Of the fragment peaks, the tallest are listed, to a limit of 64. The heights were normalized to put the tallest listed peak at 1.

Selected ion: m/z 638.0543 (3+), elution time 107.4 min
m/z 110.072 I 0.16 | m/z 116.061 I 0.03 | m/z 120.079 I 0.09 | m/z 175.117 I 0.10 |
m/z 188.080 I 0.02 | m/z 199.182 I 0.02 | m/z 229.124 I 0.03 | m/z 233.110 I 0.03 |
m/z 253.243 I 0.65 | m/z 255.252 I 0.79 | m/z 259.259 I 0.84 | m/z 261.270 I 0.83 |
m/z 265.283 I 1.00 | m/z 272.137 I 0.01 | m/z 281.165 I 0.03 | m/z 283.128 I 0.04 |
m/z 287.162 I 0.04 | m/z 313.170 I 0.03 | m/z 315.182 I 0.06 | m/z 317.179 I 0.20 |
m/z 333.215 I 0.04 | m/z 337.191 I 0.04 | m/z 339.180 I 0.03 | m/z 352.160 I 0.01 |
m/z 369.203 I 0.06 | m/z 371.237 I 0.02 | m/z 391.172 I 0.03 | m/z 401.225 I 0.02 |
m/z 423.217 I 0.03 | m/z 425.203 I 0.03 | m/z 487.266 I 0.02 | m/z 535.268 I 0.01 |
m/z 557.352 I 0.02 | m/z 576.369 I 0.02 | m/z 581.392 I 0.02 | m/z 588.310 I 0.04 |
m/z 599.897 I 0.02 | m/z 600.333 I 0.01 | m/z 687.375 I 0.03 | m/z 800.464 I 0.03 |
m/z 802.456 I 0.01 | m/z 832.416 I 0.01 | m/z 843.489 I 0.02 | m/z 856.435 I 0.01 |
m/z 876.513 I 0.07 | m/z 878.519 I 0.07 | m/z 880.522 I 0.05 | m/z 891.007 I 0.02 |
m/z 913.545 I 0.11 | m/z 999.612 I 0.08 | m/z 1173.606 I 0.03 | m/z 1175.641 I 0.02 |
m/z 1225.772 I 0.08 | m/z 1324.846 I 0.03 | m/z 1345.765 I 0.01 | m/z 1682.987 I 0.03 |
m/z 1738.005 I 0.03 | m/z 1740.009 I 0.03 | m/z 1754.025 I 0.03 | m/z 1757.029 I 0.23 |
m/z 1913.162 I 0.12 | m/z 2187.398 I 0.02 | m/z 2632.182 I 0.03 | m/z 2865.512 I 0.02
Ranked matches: {"(tmtpro)-K(tmtpro)FDILVTTPNR": "probable, 90%"}
Modified residues: a TMTpro tag on the N-terminus and a TMTpro tag on K1; Molecular formula: C75[13C]14H148N18[15N]4O23; Theoretical neutral mass: 1911.1439 Da; Mass error: -1.5 ppm; Explained intensity: 10%; Cleavages seen: 7 of 10; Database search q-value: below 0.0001; From protein: Probable ATP-dependent RNA helicase DDX52 (Ddx52, A0A8C2QLX9); Location: 287-297
Labelled peaks:
m/z 110.072 I 0.16 n/a | m/z 116.061 I 0.03 n/a | m/z 120.079 I 0.09 immonium F | m/z 175.117 I 0.10 y1 |
m/z 188.080 I 0.02 n/a | m/z 199.182 I 0.02 n/a | m/z 229.124 I 0.03 n/a | m/z 233.110 I 0.03 n/a |
m/z 253.243 I 0.65 n/a | m/z 255.252 I 0.79 n/a | m/z 259.259 I 0.84 n/a | m/z 261.270 I 0.83 n/a |
m/z 265.283 I 1.00 n/a | m/z 272.137 I 0.01 y2-NH3 | m/z 281.165 I 0.03 n/a | m/z 283.128 I 0.04 n/a |
m/z 287.162 I 0.04 n/a | m/z 313.170 I 0.03 n/a | m/z 315.182 I 0.06 n/a | m/z 317.179 I 0.20 n/a |
m/z 333.215 I 0.04 n/a | m/z 337.191 I 0.04 n/a | m/z 339.180 I 0.03 n/a | m/z 352.160 I 0.01 n/a |
m/z 369.203 I 0.06 n/a | m/z 371.237 I 0.02 n/a | m/z 391.172 I 0.03 n/a | m/z 401.225 I 0.02 n/a |
m/z 423.217 I 0.03 n/a | m/z 425.203 I 0.03 n/a | m/z 487.266 I 0.02 y4 | m/z 535.268 I 0.01 n/a |
m/z 557.352 I 0.02 n/a | m/z 576.369 I 0.02 n/a | m/z 581.392 I 0.02 n/a | m/z 588.310 I 0.04 y5 |
m/z 599.897 I 0.02 n/a | m/z 600.333 I 0.01 n/a | m/z 687.375 I 0.03 y6 | m/z 800.464 I 0.03 y7 |
m/z 802.456 I 0.01 n/a | m/z 832.416 I 0.01 n/a | m/z 843.489 I 0.02 n/a | m/z 856.435 I 0.01 n/a |
m/z 876.513 I 0.07 n/a | m/z 878.519 I 0.07 n/a | m/z 880.522 I 0.05 n/a | m/z 891.007 I 0.02 n/a |
m/z 913.545 I 0.11 y8 | m/z 999.612 I 0.08 b3 | m/z 1173.606 I 0.03 n/a | m/z 1175.641 I 0.02 y10 |
m/z 1225.772 I 0.08 b5 | m/z 1324.846 I 0.03 b6 | m/z 1345.765 I 0.01 n/a | m/z 1682.987 I 0.03 n/a |
m/z 1738.005 I 0.03 b10 | m/z 1740.009 I 0.03 n/a | m/z 1754.025 I 0.03 n/a | m/z 1757.029 I 0.23 n/a |
m/z 1913.162 I 0.12 n/a | m/z 2187.398 I 0.02 n/a | m/z 2632.182 I 0.03 n/a | m/z 2865.512 I 0.02 n/a

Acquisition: Species: Cricetulus griseus. Sample details: run type: fraction series; strain: CHO-K1 GS; material: cells; extract: tryptic peptides, high pH reversed-phase fraction; fraction: fraction 4. The sample was digested using trypsin. Which instrument? timsTOF Pro.